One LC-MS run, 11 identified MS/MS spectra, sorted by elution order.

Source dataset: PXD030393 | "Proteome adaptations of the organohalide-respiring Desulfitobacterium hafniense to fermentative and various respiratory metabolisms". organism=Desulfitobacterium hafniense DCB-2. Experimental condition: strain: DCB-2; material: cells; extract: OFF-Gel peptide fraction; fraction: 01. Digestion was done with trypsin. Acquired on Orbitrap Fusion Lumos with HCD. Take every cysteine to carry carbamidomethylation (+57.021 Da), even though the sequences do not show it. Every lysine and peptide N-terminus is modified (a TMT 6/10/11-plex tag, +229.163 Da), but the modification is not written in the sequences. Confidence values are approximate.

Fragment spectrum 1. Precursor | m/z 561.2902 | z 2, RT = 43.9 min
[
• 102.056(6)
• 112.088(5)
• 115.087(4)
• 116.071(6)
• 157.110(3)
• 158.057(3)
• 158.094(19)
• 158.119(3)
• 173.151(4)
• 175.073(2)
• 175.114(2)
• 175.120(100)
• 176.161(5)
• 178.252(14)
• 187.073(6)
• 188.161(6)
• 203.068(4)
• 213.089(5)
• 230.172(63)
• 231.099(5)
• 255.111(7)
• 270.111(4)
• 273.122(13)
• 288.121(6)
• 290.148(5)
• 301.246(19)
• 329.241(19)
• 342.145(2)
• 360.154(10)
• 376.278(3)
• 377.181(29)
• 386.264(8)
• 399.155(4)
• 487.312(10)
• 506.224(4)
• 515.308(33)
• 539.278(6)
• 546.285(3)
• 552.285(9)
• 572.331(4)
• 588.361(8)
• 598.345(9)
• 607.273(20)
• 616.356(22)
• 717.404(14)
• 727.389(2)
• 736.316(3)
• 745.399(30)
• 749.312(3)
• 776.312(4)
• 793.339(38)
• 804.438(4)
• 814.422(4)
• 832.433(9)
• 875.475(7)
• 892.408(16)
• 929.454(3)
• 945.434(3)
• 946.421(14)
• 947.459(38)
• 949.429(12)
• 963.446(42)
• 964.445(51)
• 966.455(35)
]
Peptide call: VGETESDR (confidence 99%)
Identified fragments: 102.056 (Imm-E), 112.088 (Imm-R-NH3), 157.110 (y1-H2O), 158.094 (y1-NH3), 175.073 (int SD-CO), 175.120 (y1), 187.073 (int GE), 203.068 (int SD), 213.089 (int ET-H2O), 230.172 (cleaved tag), 231.099 (int ET), 270.111 (int GET-H2O), 273.122 (y2-NH3), 288.121 (int GET), 290.148 (y2), 301.246 (a1), 329.241 (b1), 360.154 (y3-NH3), 377.181 (y3), 386.264 (b2), 487.312 (a3), 506.224 (y4), 515.308 (b3), 552.285 (p-H2O²⁺), 588.361 (a4), 598.345 (b4-H2O), 607.273 (y5), 616.356 (b4), 717.404 (a5), 727.389 (b5-H2O), 736.316 (y6), 745.399 (b5), 776.312 (y7-NH3), 793.339 (y7), 804.438 (a6), 814.422 (b6-H2O), 832.433 (b6), 929.454 (b7-H2O), 947.459 (b7)

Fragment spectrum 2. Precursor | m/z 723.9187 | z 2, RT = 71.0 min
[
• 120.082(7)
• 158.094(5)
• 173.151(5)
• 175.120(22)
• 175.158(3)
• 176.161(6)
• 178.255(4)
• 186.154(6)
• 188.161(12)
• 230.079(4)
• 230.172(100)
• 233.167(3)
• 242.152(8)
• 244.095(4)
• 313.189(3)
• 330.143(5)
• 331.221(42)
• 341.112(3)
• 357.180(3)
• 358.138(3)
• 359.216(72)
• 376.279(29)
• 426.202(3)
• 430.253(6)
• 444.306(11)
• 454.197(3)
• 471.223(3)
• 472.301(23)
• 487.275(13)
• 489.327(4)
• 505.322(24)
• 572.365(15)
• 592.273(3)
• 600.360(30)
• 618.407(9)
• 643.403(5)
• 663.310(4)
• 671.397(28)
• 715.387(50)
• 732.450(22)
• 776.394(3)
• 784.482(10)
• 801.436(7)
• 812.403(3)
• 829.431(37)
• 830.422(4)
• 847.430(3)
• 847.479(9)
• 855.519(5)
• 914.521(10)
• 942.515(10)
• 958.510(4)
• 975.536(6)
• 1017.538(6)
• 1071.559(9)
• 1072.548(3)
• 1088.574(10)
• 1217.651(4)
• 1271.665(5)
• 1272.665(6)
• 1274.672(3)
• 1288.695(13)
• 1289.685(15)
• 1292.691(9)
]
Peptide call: ELQDNIEK (confidence 99%)
Identified fragments: 230.079 (int DN), 230.172 (cleaved tag), 242.152 (int LQ), 244.095 (int QD), 331.221 (a1), 357.180 (int LQD), 358.138 (int QDN), 359.216 (b1), 376.279 (y1), 444.306 (a2), 471.223 (int LQDN), 472.301 (b2), 505.322 (y2), 572.365 (a3), 600.360 (b3), 618.407 (y3), 715.387 (b4), 732.450 (y4), 801.436 (a5), 812.403 (b5-NH3), 829.431 (b5), 847.479 (y5), 914.521 (a6), 942.515 (b6), 958.510 (y6-NH3), 975.536 (y6), 1071.559 (b7)
Likely also present: EAGLALASSAGDR, 2+, precursor 723.90. Ions: 175.120 (y1), 430.253 (b2), 487.275 (b3), 592.273 (y6), 663.310 (y7), 671.397 (b5), 776.394 (y8), 784.482 (b6), 847.430 (y9), 855.519 (b7), 1017.538 (y11), 1088.574 (y12), 1272.665 (b12)

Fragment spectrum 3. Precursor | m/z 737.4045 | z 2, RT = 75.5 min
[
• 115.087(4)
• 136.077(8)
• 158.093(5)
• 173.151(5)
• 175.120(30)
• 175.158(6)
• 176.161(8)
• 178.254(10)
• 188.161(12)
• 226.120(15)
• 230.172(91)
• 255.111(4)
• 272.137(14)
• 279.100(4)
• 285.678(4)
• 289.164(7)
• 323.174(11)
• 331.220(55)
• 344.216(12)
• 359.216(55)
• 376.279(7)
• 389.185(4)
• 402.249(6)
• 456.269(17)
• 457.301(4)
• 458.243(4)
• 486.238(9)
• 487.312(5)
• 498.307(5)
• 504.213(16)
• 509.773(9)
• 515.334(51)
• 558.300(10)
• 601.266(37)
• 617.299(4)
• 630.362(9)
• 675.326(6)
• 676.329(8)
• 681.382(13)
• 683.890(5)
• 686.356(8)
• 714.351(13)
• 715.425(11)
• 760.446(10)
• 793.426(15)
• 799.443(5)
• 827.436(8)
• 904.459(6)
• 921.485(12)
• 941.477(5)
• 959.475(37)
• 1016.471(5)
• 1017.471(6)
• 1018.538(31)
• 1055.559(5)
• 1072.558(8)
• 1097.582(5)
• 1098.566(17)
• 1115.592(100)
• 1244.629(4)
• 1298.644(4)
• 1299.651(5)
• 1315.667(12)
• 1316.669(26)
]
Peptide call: EPPQYDIINR (confidence 99%)
Identified fragments: 136.077 (Imm-Y), 158.093 (y1-NH3), 175.120 (y1), 226.120 (int PQ), 230.172 (cleaved tag), 272.137 (y2-NH3), 279.100 (int YD), 289.164 (y2), 323.174 (int PPQ), 331.220 (a1), 359.216 (b1), 389.185 (int PQY), 402.249 (y3), 456.269 (b2), 486.238 (int PPQY), 498.307 (y4-NH3), 504.213 (int PQYD), 509.773 (y8²⁺), 515.334 (y4), 558.300 (y9²⁺), 601.266 (int PPQYD), 617.299 (int PQYDI), 630.362 (y5), 681.382 (b4), 714.351 (int PPQYDI), 793.426 (y6), 904.459 (y7-NH3), 921.485 (y7), 959.475 (b6), 1018.538 (y8), 1072.558 (b7), 1097.582 (y9-H2O), 1098.566 (y9-NH3), 1115.592 (y9)

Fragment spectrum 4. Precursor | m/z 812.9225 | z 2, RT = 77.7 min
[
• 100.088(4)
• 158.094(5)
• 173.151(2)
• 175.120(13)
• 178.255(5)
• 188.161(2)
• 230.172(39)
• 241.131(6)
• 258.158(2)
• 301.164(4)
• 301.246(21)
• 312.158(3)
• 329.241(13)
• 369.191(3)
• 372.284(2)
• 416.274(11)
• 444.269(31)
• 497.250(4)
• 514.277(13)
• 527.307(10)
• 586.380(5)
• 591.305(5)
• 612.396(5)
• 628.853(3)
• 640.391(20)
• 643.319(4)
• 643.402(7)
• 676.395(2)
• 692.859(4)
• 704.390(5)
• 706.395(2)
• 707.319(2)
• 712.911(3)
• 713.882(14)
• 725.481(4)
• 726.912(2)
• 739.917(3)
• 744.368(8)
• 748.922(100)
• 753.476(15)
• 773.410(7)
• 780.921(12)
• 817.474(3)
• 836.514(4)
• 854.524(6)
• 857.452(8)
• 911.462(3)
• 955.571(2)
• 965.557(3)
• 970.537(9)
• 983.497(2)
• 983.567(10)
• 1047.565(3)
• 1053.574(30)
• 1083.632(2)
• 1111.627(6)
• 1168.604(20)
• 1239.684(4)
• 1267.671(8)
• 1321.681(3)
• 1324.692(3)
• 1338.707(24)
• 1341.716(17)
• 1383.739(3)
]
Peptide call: VDM[+15.9949]LITEQGAM[+15.9949]R (confidence 99%)
Identified fragments: 158.094 (y1-NH3), 175.120 (y1), 230.172 (cleaved tag), 258.158 (y2-CH4SO), 301.246 (a1), 329.241 (b1), 416.274 (a2), 444.269 (b2), 514.277 (y5-CH4SO), 527.307 (b3-CH4SO), 591.305 (b3), 640.391 (b4-CH4SO), 643.319 (y6-CH4SO), 676.395 (a4), 704.390 (b4), 707.319 (y6), 744.368 (y7-CH4SO), 753.476 (b5-CH4SO), 780.921 (p-CH4SO²⁺), 817.474 (b5), 854.524 (b6-CH4SO), 857.452 (y8-CH4SO), 970.537 (y9-CH4SO), 983.567 (b7-CH4SO), 1047.565 (b7), 1111.627 (b8-CH4SO), 1239.684 (b10-CH4SO)

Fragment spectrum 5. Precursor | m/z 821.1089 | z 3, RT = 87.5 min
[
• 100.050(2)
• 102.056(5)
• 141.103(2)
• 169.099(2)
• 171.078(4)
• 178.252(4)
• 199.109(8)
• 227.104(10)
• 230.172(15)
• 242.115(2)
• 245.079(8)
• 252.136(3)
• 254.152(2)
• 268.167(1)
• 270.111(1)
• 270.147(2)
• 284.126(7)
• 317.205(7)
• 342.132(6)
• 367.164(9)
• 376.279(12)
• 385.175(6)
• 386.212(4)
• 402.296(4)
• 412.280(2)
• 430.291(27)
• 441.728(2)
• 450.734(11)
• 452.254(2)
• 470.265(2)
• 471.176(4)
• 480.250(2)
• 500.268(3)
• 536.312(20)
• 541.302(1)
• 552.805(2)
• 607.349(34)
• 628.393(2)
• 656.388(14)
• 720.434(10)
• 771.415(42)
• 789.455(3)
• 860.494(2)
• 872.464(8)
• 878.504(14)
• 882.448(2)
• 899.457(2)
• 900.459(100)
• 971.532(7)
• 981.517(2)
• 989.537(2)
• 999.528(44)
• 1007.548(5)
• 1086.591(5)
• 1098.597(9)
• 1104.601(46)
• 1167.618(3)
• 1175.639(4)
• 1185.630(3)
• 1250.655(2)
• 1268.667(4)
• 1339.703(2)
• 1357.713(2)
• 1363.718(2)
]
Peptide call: SLPEDEVVSTAPEGTIACK (confidence 99%)
Identified fragments: 102.056 (Imm-E), 141.103 (int AP-CO), 169.099 (int AP), 199.109 (int PE-CO), 227.104 (int PE), 230.172 (cleaved tag), 245.079 (int ED), 252.136 (int TAP-H2O), 270.147 (int TAP), 284.126 (int PEG), 317.205 (b1), 342.132 (int PED), 376.279 (y1), 385.175 (int PEGT), 402.296 (a2), 412.280 (b2-H2O), 430.291 (b2), 471.176 (int PEDE), 536.312 (y2), 552.805 (y8²⁺), 607.349 (y3), 628.393 (a4), 656.388 (b4), 720.434 (y4), 771.415 (b5), 860.494 (y6-H2O), 872.464 (a6), 878.504 (y6), 882.448 (b6-H2O), 900.459 (b6), 971.532 (a7), 981.517 (b7-H2O), 989.537 (y7-H2O), 999.528 (b7), 1007.548 (y7), 1086.591 (y8-H2O), 1098.597 (b8), 1104.601 (y8), 1167.618 (b9-H2O), 1175.639 (y9), 1185.630 (b9), 1268.667 (b10-H2O), 1339.703 (b11-H2O), 1357.713 (b11), 1363.718 (y11)

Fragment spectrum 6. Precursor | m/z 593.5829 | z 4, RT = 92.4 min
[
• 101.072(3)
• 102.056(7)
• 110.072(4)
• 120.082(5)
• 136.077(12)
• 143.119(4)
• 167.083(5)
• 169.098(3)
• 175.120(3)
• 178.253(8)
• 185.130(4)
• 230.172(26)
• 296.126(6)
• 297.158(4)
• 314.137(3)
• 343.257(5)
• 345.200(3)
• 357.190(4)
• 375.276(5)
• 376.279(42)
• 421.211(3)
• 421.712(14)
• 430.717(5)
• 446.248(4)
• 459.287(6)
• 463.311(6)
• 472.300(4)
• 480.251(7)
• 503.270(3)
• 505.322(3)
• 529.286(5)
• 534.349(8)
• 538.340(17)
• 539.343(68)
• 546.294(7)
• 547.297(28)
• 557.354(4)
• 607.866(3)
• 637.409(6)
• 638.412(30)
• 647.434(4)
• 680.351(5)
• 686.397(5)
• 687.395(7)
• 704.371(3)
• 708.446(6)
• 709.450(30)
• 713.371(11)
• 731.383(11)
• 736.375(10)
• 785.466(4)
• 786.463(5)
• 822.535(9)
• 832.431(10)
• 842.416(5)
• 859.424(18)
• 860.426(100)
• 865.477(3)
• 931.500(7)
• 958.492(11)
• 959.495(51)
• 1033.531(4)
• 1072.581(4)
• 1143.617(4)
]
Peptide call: LVDEVIAAHPQSVEDYK (confidence 90%)
Identified fragments: 101.072 (Imm-Q), 102.056 (Imm-E), 110.072 (Imm-H), 136.077 (Imm-Y), 230.172 (cleaved tag), 343.257 (b1), 376.279 (y1), 539.343 (y2), 557.354 (b3), 686.397 (b4), 785.466 (b5)

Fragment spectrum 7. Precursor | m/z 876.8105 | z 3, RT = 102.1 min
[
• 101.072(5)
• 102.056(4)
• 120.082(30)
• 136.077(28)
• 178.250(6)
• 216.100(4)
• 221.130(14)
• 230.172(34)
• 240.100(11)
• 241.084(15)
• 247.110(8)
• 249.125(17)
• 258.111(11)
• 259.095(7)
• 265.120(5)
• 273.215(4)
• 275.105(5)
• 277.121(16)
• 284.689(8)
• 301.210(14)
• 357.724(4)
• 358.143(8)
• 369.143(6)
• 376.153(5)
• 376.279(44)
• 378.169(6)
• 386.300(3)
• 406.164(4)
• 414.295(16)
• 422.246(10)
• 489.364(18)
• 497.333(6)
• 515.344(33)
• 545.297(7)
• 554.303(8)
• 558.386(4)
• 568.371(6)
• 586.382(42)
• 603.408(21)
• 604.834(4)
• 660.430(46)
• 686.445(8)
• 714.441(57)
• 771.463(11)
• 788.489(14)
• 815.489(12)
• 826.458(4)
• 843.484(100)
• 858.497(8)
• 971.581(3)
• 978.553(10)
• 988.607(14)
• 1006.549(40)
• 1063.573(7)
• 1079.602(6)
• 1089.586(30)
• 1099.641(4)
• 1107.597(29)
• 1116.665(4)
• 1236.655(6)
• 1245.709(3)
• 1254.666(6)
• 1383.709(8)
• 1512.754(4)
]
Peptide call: ALTAQEYTFEEQLSQGNLK (confidence 99%)
Identified fragments: 101.072 (Imm-Q), 102.056 (Imm-E), 120.082 (Imm-F), 136.077 (Imm-Y), 216.100 (int SQ), 221.130 (int TF-CO), 230.172 (cleaved tag), 240.100 (int QE-H2O), 241.084 (int EE-H2O), 247.110 (int YT-H2O), 249.125 (int TF), 258.111 (int QE), 259.095 (int EE), 265.120 (int YT), 273.215 (a1), 277.121 (int FE), 301.210 (b1), 376.279 (y1), 378.169 (int TFE), 386.300 (a2), 406.164 (int FEE), 414.295 (b2), 489.364 (y2), 497.333 (b3-H2O), 515.344 (b3), 558.386 (a4), 568.371 (b4-H2O), 586.382 (b4), 603.408 (y3), 660.430 (y4), 686.445 (a5), 714.441 (b5), 771.463 (y5-NH3), 788.489 (y5), 815.489 (a6), 826.458 (b6-NH3), 843.484 (b6), 858.497 (y6-NH3), 971.581 (y7-NH3), 978.553 (a7), 988.607 (y7), 1006.549 (b7), 1079.602 (a8), 1089.586 (b8-H2O), 1099.641 (y8-NH3), 1107.597 (b8), 1116.665 (y8), 1236.655 (b9-H2O), 1245.709 (y9), 1254.666 (b9), 1383.709 (b10), 1512.754 (b11)

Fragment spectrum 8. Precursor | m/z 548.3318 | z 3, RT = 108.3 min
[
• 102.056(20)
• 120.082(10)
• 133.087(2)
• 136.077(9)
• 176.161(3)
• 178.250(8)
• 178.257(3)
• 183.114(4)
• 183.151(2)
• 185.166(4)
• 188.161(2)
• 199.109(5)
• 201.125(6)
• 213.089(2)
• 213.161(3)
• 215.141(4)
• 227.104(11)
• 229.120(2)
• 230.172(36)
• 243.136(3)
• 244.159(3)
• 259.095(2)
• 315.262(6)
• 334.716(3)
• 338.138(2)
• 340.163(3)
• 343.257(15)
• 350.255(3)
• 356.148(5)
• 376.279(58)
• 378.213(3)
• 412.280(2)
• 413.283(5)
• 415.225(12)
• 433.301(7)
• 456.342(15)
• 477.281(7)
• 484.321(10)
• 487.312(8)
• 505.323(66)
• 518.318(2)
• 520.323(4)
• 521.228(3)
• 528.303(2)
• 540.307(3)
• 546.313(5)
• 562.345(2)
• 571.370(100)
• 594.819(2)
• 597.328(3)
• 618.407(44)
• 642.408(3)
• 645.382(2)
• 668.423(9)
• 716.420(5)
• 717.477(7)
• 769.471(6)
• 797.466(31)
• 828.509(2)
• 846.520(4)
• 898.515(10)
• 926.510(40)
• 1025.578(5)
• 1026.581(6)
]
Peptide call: LLDPEEVLEK (confidence 99%)
Identified fragments: 102.056 (Imm-E), 185.166 (int VL-CO), 199.109 (int PE-CO), 201.125 (int LD-CO), 213.089 (int DP), 213.161 (int VL), 215.141 (int LE-CO), 227.104 (int PE), 229.120 (int LD), 230.172 (cleaved tag), 243.136 (int LE), 244.159 (y2-H2O²⁺), 259.095 (int EE), 315.262 (a1), 338.138 (int PEE-H2O), 343.257 (b1), 356.148 (int PEE), 376.279 (y1), 456.342 (b2), 487.312 (y2-H2O), 505.323 (y2), 528.303 (y7-NH3²⁺), 571.370 (b3), 618.407 (y3), 668.423 (b4), 717.477 (y4), 769.471 (a5), 797.466 (b5), 828.509 (y5-H2O), 846.520 (y5), 898.515 (a6), 926.510 (b6), 1025.578 (b7)

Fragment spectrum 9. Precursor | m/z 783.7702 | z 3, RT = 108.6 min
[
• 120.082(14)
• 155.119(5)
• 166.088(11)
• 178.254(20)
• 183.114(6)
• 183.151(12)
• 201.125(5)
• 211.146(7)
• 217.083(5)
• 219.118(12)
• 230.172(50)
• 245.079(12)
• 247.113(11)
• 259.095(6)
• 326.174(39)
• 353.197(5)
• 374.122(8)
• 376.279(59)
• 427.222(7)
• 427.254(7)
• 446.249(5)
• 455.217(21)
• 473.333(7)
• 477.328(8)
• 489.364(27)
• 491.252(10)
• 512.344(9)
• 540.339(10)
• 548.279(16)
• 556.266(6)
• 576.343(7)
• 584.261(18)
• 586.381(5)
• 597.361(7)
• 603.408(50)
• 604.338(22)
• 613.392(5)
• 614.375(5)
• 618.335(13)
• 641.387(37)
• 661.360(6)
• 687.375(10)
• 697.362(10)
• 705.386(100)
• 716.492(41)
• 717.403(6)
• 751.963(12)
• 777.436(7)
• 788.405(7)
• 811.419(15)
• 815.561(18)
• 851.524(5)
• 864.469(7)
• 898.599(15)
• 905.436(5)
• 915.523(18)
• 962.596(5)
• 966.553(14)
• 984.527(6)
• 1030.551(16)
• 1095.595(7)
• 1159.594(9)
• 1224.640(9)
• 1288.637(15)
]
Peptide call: M[+15.9949]NLTPLDEEVM[+15.9949]VINLK (confidence 99%)
Identified fragments: 183.151 (int PL-CO), 211.146 (int PL), 217.083 (int DE-CO), 219.118 (int VM[+15.9949]-CO), 230.172 (cleaved tag), 245.079 (int DE), 247.113 (int VM[+15.9949]), 259.095 (int EE), 326.174 (int PLD), 374.122 (int DEE), 376.279 (y1), 427.222 (int TPLD), 427.254 (b2-CH4SO), 455.217 (int PLDE), 489.364 (y2), 491.252 (b2), 540.339 (b3-CH4SO), 576.343 (a3), 584.261 (int PLDEE), 586.381 (y3-NH3), 603.408 (y3), 604.338 (b3), 641.387 (b4-CH4SO), 687.375 (b4-H2O), 705.386 (b4), 716.492 (y4), 815.561 (y5), 851.524 (b6-CH4SO), 898.599 (y6-CH4SO), 915.523 (b6), 962.596 (y6), 966.553 (b7-CH4SO), 1030.551 (b7), 1095.595 (b8-CH4SO), 1159.594 (b8), 1224.640 (b9-CH4SO), 1288.637 (b9)

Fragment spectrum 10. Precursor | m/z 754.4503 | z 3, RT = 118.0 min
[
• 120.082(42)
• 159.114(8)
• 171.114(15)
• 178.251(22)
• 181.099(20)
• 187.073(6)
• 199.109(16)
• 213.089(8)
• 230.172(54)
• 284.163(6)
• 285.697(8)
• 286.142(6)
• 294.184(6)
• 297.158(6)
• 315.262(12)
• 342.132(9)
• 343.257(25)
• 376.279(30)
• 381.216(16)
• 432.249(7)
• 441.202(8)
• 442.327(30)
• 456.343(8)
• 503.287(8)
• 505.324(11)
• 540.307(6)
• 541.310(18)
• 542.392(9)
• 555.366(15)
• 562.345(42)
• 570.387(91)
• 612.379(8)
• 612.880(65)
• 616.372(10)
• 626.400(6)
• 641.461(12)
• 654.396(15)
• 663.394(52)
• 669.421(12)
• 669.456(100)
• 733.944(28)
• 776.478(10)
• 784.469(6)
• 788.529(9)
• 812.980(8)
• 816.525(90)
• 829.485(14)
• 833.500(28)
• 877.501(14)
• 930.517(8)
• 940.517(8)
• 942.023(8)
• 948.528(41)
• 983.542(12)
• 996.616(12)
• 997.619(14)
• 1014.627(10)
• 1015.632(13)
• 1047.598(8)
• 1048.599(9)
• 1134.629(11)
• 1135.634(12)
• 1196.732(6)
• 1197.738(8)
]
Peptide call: LVQVFPTISVDGLTGEK (confidence 99%)
Identified fragments: 120.082 (Imm-F), 171.114 (int GL), 181.099 (int PT-H2O), 187.073 (int GE), 199.109 (int PT), 230.172 (cleaved tag), 286.142 (int DGL), 315.262 (a1), 343.257 (b1), 376.279 (y1), 442.327 (b2), 505.324 (y2), 542.392 (a3), 562.345 (y3), 570.387 (b3), 641.461 (a4), 663.394 (y4), 669.456 (b4), 776.478 (y5), 788.529 (a5), 816.525 (b5), 833.500 (y6), 930.517 (y7-H2O), 948.528 (y7), 996.616 (b7-H2O), 997.619 (b7-H2O 13C), 1014.627 (b7), 1015.632 (b7 13C), 1047.598 (y8), 1048.599 (y8 13C), 1134.629 (y9), 1135.634 (y9 13C), 1196.732 (b9-H2O), 1197.738 (b9-H2O 13C)

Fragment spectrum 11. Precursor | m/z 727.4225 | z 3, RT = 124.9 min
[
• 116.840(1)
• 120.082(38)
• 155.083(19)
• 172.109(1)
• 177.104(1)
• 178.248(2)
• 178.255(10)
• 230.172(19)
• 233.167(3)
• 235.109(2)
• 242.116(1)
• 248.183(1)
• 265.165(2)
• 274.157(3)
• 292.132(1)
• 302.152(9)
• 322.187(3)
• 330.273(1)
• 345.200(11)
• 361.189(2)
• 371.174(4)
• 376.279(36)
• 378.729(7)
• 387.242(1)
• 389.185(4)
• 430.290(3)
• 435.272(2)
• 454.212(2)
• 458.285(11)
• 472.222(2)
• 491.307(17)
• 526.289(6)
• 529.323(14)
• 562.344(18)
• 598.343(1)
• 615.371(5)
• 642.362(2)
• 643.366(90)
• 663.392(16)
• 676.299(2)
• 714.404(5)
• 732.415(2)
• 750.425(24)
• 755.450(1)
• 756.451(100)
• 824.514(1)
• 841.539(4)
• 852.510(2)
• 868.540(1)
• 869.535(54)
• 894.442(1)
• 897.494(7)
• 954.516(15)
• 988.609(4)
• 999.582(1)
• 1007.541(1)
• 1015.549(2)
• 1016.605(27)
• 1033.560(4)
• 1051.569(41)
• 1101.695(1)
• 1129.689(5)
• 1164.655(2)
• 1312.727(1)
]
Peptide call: DIANLIFLPGFSTADK (confidence 99%)
Identified fragments: 120.082 (Imm-F), 155.083 (int PG), 230.172 (cleaved tag), 235.109 (int FS), 292.132 (int GFS), 302.152 (int PGF), 345.200 (b1), 376.279 (y1), 389.185 (int PGFS), 430.290 (a2), 458.285 (b2), 491.307 (y2), 526.289 (y8²⁺), 529.323 (b3), 562.344 (y3), 615.371 (a4), 643.366 (b4), 663.392 (y4), 732.415 (y5-H2O), 750.425 (y5), 756.451 (b5), 841.539 (a6), 852.510 (b6-NH3), 869.535 (b6), 897.494 (y6), 954.516 (y7), 988.609 (a7), 999.582 (b7-NH3), 1016.605 (b7), 1033.560 (y8-H2O), 1051.569 (y8), 1101.695 (a8), 1129.689 (b8), 1164.655 (y9)